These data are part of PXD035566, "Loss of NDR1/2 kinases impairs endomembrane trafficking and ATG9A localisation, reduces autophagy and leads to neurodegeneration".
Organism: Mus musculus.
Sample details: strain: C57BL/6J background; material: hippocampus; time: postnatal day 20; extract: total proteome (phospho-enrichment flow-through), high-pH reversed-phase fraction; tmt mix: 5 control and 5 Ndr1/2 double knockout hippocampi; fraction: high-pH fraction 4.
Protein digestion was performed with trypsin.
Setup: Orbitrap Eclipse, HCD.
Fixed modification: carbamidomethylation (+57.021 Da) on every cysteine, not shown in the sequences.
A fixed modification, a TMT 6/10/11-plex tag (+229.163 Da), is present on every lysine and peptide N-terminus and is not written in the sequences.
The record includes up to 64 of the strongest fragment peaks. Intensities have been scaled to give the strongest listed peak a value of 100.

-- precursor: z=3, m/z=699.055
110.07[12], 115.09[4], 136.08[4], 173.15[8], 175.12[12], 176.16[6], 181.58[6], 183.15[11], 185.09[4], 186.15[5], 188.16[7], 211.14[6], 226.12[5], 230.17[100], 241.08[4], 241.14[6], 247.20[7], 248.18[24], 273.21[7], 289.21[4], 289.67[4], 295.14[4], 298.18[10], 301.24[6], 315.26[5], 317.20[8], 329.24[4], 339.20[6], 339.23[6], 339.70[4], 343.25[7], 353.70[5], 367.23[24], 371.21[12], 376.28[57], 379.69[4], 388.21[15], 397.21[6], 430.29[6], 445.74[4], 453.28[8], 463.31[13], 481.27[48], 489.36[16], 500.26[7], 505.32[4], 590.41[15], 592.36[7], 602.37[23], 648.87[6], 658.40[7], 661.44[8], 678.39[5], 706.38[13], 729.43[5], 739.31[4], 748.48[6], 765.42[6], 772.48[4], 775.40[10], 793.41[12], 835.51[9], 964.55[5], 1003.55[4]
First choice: HNPQSPLQESSATLK (99%)
Modified residues: only the fixed ones
Chemical formula: C85[13C]8H153N23[15N]2O29
Monoisotopic mass: 2094.1475 Da
Matched intensity: 64%
Bonds covered: 14 of 14
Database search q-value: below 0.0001
Source protein: Protein deacetylase HDAC6 (Hdac6, Q9Z2V5)
Location: 17-31
Neutral mass: 2094.143 Da
Order taken from the database: none
Identified fragments: 110.07 -> H immonium, 183.15 -> int. PL-28, 185.09 -> int. SP, 211.14 -> int. PL, 226.12 -> int. PQ, 230.17 -> tag ion, 241.14 -> b2^2+, 289.67 -> b3^2+, 339.20 -> int. PLQ, 339.23 -> a1, 353.70 -> b4^2+, 367.23 -> b1, 376.28 -> y1, 388.21 -> b5-18^2+, 397.21 -> b5^2+, 445.74 -> b6^2+, 453.28 -> a2, 481.27 -> b2, 489.36 -> y2, 590.41 -> y3, 661.44 -> y4, 678.39 -> a4, 706.38 -> b4, 748.48 -> y5, 765.42 -> a5, 775.40 -> b5-18, 793.41 -> b5, 835.51 -> y6, 964.55 -> y7, 1003.55 -> b7